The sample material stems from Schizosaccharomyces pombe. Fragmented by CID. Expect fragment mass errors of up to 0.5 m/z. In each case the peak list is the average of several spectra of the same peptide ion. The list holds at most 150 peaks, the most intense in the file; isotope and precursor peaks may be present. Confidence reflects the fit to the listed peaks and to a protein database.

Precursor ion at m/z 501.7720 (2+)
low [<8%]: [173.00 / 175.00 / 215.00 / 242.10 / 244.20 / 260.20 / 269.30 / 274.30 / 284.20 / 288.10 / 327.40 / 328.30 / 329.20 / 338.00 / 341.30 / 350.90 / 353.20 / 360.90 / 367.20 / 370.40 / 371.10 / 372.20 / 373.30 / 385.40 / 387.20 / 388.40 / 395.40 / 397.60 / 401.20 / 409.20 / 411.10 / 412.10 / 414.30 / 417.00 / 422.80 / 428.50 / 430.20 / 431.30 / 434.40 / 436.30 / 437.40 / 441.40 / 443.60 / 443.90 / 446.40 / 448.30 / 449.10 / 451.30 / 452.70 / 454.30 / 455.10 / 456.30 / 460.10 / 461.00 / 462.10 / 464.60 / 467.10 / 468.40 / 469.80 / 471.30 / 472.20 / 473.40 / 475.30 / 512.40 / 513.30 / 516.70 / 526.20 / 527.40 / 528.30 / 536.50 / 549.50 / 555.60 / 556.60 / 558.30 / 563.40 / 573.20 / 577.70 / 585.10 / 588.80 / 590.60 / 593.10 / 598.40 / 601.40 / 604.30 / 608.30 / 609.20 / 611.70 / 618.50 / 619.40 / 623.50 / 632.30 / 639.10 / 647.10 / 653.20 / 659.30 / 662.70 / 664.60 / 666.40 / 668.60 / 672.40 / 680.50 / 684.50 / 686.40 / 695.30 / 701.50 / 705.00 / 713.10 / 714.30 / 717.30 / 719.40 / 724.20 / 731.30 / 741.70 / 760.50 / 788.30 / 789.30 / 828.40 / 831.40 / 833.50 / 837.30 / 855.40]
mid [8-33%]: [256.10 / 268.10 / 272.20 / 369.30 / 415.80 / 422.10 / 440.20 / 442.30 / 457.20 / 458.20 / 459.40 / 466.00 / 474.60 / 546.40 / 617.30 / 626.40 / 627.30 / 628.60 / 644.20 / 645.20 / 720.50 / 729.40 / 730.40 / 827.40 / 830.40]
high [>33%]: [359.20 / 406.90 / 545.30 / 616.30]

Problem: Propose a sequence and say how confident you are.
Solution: TATLAWSPR
Chance of being right: 99%

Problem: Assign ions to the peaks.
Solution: 272.20 = y2 +PR, 359.20 = y3 +S, 545.30 = y4 +W, 616.30 = y5 +A, 729.40 = y6 +L, 830.40 = y7 +T, 415.80 = y7 2+, 387.20 = b4, 458.20 = b5 +A, 644.20 = b6 +W, 406.90 = y7-H2O 2+, 256.10 = b3-H2O, 369.30 = b4-H2O, 440.20 = b5-H2O, 626.40 = b6-H2O, 370.40 = b4-H2O iso1, 441.40 = b5-H2O iso1, 459.40 = b5 iso1, 546.40 = y4 iso1, 617.30 = y5 iso1, 627.30 = b6-H2O iso1, 645.20 = b6 iso1, 730.40 = y6 iso1, 831.40 = y7 iso1

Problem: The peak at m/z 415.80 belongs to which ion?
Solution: The ion y7 2+ gives the peak at m/z 415.80; it corresponds to the last 7 residues (TLAWSPR), charge 2+.